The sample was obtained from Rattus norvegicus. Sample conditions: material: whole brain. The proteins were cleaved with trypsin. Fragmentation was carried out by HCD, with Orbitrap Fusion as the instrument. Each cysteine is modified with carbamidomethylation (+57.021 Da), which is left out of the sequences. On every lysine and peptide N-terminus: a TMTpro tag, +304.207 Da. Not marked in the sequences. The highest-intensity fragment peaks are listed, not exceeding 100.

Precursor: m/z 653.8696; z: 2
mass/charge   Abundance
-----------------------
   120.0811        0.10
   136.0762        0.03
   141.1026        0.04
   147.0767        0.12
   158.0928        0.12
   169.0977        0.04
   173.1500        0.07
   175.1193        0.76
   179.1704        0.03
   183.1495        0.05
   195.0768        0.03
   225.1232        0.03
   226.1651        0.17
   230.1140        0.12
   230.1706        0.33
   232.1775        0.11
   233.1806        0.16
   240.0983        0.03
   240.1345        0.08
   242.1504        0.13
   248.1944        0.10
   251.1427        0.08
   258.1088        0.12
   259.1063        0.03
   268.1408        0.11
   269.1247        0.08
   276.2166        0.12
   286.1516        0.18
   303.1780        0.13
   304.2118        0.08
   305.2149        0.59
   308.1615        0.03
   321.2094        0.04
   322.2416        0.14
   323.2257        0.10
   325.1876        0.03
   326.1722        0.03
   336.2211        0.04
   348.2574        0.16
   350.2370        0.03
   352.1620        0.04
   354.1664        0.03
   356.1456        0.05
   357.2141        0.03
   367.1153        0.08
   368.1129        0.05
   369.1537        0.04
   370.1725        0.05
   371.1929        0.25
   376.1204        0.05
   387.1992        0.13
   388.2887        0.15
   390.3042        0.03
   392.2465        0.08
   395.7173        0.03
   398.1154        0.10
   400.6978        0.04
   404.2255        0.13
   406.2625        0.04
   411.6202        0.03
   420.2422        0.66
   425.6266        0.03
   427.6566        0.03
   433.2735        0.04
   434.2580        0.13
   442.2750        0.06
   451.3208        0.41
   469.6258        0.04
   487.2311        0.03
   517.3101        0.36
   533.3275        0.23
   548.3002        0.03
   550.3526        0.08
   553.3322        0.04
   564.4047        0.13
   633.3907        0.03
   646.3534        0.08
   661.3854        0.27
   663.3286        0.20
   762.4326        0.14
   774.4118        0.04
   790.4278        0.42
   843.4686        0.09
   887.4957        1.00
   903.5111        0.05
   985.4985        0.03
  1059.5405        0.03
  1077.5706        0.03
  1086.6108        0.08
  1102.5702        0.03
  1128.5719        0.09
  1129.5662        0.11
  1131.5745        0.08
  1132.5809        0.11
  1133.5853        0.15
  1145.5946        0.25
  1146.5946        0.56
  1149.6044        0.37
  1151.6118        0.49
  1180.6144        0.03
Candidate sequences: {"DLQEITQR": 0.99}
Mods: only the fixed ones; Calculated mass: 1305.7213 Da; Explained intensity: 43%; Measured neutral mass: 1305.725 Da
Ion assignments:
175.12,y1+
303.18,y2+
404.23,y3+
517.31,y4+
646.35,y5+
774.41,y6+
887.50,y7+
420.24,b1+
533.33,b2+
661.39,b3+
790.43,b4+
903.51,b5+
158.09,y1-NH3+
286.15,y2-NH3+
387.20,y3-NH3+
392.25,a1+
633.39,a3+
762.43,a4+
371.19,internal-LQE
305.21,whole tag